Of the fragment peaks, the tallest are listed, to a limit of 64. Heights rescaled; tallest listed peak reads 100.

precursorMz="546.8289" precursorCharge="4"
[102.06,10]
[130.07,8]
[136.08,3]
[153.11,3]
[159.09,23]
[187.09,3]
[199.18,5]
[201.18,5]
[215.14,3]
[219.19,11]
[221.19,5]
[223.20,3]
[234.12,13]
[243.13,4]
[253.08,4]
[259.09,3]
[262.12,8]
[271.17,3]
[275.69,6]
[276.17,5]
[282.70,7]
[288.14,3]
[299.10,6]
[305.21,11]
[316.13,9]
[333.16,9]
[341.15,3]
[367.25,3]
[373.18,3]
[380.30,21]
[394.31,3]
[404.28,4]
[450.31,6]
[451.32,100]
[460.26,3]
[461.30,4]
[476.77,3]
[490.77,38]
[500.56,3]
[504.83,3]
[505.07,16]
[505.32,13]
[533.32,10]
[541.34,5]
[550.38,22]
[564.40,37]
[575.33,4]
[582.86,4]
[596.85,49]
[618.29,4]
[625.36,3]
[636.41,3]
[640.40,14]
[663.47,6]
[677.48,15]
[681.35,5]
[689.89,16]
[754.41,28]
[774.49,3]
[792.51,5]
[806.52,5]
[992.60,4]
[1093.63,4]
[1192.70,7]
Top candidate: [iTRAQ8plex]-VHVPDQLVWELIK[iTRAQ8plex] [0.99]
Chemical formula: C89[13C]14H166N24[15N]2O25 | Monoisotopic mass: 2183.2928 Da | Share of listed intensity explained: 61% | Cleavages seen: 10 of 12 | Protein match: Ribosomal eL28/Mak16 domain-containing protein (PTTT1_LOCUS44588, A0A8J9SD54) | Neutral mass: 2183.286 Da
Interpreted peaks: {"E immonium": 102.06, "W immonium": 159.09, "internal-EL-CO": 215.14, "internal-EL": 243.13, "b2++": 271.17, "y2++": 282.70, "internal-WE-CO": 288.14, "intact tag": 305.21, "internal-WE": 316.13, "internal-PDQ": 341.15, "b1": 404.28, "y1": 451.32, "b6++": 490.77, "b2": 541.34, "y2": 564.40, "b8++": 596.85, "b3": 640.40, "y3": 677.48, "b9++": 689.89, "b10++": 754.41, "y4": 806.52, "y5": 992.60, "b7": 1093.63, "b8": 1192.70}

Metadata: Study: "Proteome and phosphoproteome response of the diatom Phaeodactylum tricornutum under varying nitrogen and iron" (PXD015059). The sample material stems from Phaeodactylum tricornutum. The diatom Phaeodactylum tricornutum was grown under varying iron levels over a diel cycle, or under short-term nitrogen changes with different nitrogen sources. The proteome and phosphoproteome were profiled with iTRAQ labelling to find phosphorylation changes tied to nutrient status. Protease for the digest: trypsin. Tandem mass spectra were obtained on LTQ Orbitrap Velos.